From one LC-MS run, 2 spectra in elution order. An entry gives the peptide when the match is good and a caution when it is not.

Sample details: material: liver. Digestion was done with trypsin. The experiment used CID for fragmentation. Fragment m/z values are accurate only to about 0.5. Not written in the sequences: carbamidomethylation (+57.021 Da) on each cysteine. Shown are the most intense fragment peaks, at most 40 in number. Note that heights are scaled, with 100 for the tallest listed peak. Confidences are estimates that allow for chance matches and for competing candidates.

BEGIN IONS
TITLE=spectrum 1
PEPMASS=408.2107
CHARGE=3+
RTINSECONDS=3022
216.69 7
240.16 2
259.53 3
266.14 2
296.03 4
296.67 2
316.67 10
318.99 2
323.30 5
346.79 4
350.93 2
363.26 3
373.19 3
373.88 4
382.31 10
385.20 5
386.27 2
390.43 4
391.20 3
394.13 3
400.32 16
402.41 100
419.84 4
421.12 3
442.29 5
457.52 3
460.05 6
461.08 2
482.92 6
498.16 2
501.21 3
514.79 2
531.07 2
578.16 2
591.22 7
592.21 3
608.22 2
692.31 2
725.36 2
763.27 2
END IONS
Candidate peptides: unassigned

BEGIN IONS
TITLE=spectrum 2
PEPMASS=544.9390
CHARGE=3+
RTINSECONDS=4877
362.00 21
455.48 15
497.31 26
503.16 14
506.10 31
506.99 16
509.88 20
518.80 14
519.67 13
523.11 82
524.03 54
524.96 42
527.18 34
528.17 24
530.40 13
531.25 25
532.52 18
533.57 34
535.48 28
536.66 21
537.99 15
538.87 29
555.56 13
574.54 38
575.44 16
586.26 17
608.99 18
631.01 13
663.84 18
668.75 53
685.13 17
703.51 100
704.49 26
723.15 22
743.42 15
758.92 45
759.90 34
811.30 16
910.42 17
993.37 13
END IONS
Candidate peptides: not identified